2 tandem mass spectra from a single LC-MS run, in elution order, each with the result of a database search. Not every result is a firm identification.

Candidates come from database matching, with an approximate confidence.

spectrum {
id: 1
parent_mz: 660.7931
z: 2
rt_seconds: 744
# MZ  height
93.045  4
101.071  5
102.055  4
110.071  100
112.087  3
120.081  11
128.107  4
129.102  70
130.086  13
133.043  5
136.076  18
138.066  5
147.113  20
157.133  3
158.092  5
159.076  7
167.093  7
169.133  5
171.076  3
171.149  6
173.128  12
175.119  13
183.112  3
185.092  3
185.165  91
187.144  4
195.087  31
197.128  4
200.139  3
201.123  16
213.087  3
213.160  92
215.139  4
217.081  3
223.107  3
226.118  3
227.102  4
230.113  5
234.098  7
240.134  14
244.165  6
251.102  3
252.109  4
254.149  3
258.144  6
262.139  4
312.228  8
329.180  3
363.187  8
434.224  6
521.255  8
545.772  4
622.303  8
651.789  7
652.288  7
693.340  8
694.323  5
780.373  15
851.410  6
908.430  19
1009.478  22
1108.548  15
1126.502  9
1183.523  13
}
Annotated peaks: {"110.071": "imm. H", "112.087": "imm. R-NH3", "120.081": "imm. F", "158.092": "y1-NH3", "167.093": "a2", "175.119": "y1", "195.087": "b2", "234.098": "b3-H2O", "252.109": "b3", "651.789": "p-H2O++", "652.288": "p-NH3++", "694.323": "y8", "1126.502": "y14", "1183.523": "y15"}
Proposed peptides:
1. HGGGGGGFGGGGFGSR, moderate

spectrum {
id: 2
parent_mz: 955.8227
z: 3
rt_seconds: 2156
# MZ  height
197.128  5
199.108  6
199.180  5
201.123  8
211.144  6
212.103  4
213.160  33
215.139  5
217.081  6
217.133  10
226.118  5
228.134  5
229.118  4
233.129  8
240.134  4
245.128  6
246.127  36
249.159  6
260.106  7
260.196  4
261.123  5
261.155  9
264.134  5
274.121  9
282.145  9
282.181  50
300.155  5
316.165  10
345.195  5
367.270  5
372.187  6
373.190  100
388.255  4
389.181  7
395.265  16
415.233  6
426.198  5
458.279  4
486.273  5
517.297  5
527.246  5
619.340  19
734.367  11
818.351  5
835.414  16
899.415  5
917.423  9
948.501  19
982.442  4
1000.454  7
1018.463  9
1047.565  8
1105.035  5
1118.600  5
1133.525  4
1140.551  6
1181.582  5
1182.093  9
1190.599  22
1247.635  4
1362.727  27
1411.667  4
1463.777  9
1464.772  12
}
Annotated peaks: {"197.128": "int. IT-H2O", "199.108": "int. PT", "201.123": "int. VT", "211.144": "int. IP", "213.160": "b2", "215.139": "int. IT", "217.081": "int. SE", "217.133": "int. PF-CO", "229.118": "int. EV", "245.128": "int. PF", "246.127": "int. C[Carbamidomethyl]I-CO", "260.106": "int. VC[Carbamidomethyl]", "261.155": "y2", "274.121": "int. C[Carbamidomethyl]I", "282.145": "int. PTT-H2O", "300.155": "int. PTT", "316.165": "int. PFA", "345.195": "a3", "372.187": "y3-H2O", "373.190": "b3", "415.233": "int. PFAV", "458.279": "a4", "486.273": "b4", "619.340": "y5", "734.367": "y6", "835.414": "y7", "948.501": "y8", "1047.565": "y9", "1118.600": "y10", "1181.582": "y23-H2O++", "1182.093": "y23-NH3++", "1190.599": "y23++", "1362.727": "y12", "1463.777": "y13", "1464.772": "y13 isotope"}
Proposed peptides:
1. LVC[Carbamidomethyl]IPTTSGTGSEVTPFAVITDTKENK, strong
Modifications: carbamidomethylation on C3
Theoretical neutral mass: 2864.4477 Da
Matched intensity: 69%
Cleavages seen: 12 of 26

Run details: The digestion used trypsin. How were the spectra acquired? On Q Exactive, using HCD.